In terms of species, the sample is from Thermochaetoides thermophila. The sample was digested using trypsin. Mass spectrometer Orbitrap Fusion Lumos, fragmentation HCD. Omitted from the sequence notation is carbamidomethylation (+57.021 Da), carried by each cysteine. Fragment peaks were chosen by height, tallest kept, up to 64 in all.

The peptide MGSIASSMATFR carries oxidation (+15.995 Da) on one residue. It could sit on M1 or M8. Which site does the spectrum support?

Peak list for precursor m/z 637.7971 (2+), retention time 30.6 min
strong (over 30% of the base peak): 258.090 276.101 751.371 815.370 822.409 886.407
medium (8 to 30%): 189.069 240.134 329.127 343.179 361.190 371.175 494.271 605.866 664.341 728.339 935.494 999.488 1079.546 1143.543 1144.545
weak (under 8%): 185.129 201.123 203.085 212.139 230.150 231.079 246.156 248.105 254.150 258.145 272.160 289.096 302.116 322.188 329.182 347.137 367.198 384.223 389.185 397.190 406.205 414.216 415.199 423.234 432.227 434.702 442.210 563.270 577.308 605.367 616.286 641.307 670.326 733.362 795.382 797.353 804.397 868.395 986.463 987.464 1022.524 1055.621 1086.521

The assignment to M8 agrees with b3 at 276.101, y7 at 815.370 and y8 at 886.407, while the assignment to M1 does not. Modified at M8: MGSIASSM[Oxidation]ATFR.

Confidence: almost certain
What each peak is:
185.129: internal IA
189.069: b2
201.123: internal SI
240.134: internal GSI-H2O
248.105: a3
254.150: internal SIA-H2O
258.090: b3-H2O
258.145: internal GSI
272.160: internal SIA
276.101: b3
322.188: y2
329.182: internal GSIA
361.190: a4
371.175: b4-H2O
389.185: b4
406.205: y3-NH3
423.234: y3
434.702: y8-H2O++
442.210: b5-H2O
494.271: y4
563.270: y11-H2O++
577.308: y5-CH4SO
641.307: y5
664.341: y6-CH4SO
728.339: y6
751.371: y7-CH4SO
797.353: y7-H2O
815.370: y7
822.409: y8-CH4SO
868.395: y8-H2O
886.407: y8
935.494: y9-CH4SO
999.488: y9
1022.524: y10-CH4SO
1079.546: y11-CH4SO
1086.521: y10
1143.543: y11
1144.545: y11 13C